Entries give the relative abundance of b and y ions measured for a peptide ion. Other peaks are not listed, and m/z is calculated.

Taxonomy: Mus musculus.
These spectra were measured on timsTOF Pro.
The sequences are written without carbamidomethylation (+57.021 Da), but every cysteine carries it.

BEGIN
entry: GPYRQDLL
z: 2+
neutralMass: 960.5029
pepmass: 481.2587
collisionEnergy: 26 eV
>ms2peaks
318.14 [0.085] "b3+"
360.21 [0.037] "y3+"
474.25 [0.119] "b4+"
488.27 [0.131] "y4+"
602.30 [0.205] "b5+"
644.37 [0.209] "y5+"
717.33 [1.000] "b6+"
807.44 [0.294] "y6+"
830.42 [0.577] "b7+"
END

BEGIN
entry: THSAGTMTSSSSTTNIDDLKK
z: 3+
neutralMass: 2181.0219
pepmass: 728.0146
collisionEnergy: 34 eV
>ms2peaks
388.29 [0.588] "y3+"
394.17 [0.500] "b8++"
397.18 [0.608] "b4+"
481.21 [1.000] "b10++"
503.32 [0.412] "y4+"
524.29 [0.500] "y9++"
555.25 [0.529] "b6+"
611.32 [0.559] "y11++"
618.35 [0.735] "y5+"
654.84 [0.127] "y12++"
686.29 [0.402] "b7+"
698.35 [0.755] "y13++"
726.31 [0.784] "b15++"
731.43 [0.431] "y6+"
845.47 [0.451] "y7+"
893.43 [0.637] "y17++"
928.95 [0.588] "y18++"
946.52 [0.412] "y8+"
954.42 [0.647] "b19++"
961.40 [0.186] "b10+"
972.46 [0.373] "y19++"
1047.57 [0.363] "y9+"
1048.44 [0.441] "b11+"
END

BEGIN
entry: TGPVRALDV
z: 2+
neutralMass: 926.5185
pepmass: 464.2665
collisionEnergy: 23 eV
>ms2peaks
346.20 [0.488] "y3+"
417.23 [0.421] "y4+"
573.34 [0.074] "y5+"
582.34 [0.438] "b6+"
672.40 [0.711] "y6+"
695.42 [0.339] "b7+"
769.46 [0.182] "y7+"
810.45 [1.000] "b8+"
826.48 [0.347] "y8+"
END